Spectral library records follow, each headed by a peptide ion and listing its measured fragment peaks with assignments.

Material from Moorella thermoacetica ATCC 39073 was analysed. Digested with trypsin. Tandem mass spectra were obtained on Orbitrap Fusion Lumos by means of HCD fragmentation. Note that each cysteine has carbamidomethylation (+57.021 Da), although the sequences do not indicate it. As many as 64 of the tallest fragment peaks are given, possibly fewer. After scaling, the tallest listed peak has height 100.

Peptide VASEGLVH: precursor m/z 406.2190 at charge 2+
	m/z 110.072 I 15.8 imm. H
	m/z 129.103 I 23.8
	m/z 130.087 I 17.4
	m/z 136.076 I 58.2
	m/z 143.118 I 59.9 a2
	m/z 147.113 I 19.2
	m/z 149.075 I 8.8
	m/z 156.077 I 100.0 y1
	m/z 158.092 I 6.5
	m/z 159.077 I 4.9
	m/z 171.113 I 31.7 b2
	m/z 175.119 I 36.5
	m/z 178.240 I 4.5
	m/z 183.113 I 4.7
	m/z 183.149 I 16.3
	m/z 189.087 I 6.6
	m/z 207.113 I 13.6
	m/z 217.082 I 7.6
	m/z 218.150 I 4.9
	m/z 237.135 I 6.2 y2-H2O
	m/z 243.080 I 5.1
	m/z 255.145 I 43.9 y2
	m/z 260.107 I 8.2
	m/z 273.120 I 5.9
	m/z 274.103 I 22.4 int. SEG
	m/z 289.188 I 7.4
	m/z 290.147 I 4.7
	m/z 310.175 I 5.8
	m/z 313.187 I 6.0
	m/z 331.665 I 7.3
	m/z 333.190 I 5.8
	m/z 339.203 I 4.9
	m/z 359.193 I 13.7 a4
	m/z 369.186 I 5.3
	m/z 387.187 I 15.6 b4
	m/z 397.193 I 4.7
	m/z 397.685 I 11.2
	m/z 425.251 I 22.1 y4
	m/z 430.230 I 7.2
	m/z 440.210 I 5.7
	m/z 446.273 I 5.5
	m/z 453.209 I 13.8
	m/z 458.227 I 4.5
	m/z 468.248 I 4.6
	m/z 486.256 I 4.7
	m/z 490.299 I 5.3
	m/z 539.281 I 5.6 b6-H2O
	m/z 552.278 I 32.4
	m/z 554.301 I 6.4
	m/z 575.315 I 6.8
	m/z 576.317 I 13.6
	m/z 600.371 I 7.4
	m/z 601.371 I 8.2
	m/z 614.315 I 9.5
	m/z 627.359 I 8.2
	m/z 641.325 I 28.4 y6
	m/z 646.351 I 5.0
	m/z 647.357 I 13.7
	m/z 663.309 I 16.5
	m/z 680.338 I 12.4
	m/z 694.354 I 8.5 y7-H2O
	m/z 699.403 I 6.2
	m/z 712.362 I 19.4 y7
	m/z 714.455 I 6.1
Estimated probability: 0.99